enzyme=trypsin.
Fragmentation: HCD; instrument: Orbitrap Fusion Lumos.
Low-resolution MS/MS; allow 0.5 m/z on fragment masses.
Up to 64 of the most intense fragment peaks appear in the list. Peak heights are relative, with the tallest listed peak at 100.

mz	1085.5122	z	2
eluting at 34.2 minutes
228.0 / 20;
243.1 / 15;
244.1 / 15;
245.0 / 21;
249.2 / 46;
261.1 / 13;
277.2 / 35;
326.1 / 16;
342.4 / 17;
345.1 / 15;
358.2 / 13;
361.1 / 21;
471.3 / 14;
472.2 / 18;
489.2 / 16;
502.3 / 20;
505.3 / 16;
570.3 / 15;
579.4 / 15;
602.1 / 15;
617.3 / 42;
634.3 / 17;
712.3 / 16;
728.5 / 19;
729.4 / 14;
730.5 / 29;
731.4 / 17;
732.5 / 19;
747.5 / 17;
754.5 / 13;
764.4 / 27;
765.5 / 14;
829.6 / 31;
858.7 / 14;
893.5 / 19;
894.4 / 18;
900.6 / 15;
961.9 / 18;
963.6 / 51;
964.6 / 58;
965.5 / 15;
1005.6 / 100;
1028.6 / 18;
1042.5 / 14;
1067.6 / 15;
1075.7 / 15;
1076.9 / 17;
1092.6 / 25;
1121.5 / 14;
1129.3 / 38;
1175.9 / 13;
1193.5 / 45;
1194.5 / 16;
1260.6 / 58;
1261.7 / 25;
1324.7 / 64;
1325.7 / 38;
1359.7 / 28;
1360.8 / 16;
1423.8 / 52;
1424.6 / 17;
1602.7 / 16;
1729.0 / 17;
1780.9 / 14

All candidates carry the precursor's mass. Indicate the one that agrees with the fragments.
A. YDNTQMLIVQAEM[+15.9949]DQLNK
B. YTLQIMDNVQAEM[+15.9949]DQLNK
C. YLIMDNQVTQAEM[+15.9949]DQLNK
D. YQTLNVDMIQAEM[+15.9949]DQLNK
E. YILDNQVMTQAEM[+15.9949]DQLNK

Candidate E. Match counts for b and y ions: 7 for A, 7 for B, 10 for C, 8 for D and 15 for E.

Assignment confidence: 99%
Peak annotations: 261.1 y(2), 502.3 y(4), 617.3 y(5), 764.4 y(6), 893.5 y(7), 964.6 y(8), 1092.6 y(9), 1193.5 y(10), 1324.7 y(11), 1423.8 y(12), 712.3 y(12)++, 1780.9 y(15), 277.2 b(2), 505.3 b(4), 747.5 b(6), 243.1 y(2)-H2O, 244.1 y(2)-NH3, 730.5 b(6)-NH3, 829.6 b(7)-NH3, 249.2 a(2), 1076.9 p-H2O++, 731.4 b(6)-NH3 isotope, 765.5 y(6) isotope, 965.5 y(8) isotope, 1194.5 y(10) isotope, 1325.7 y(11) isotope, 1424.6 y(12) isotope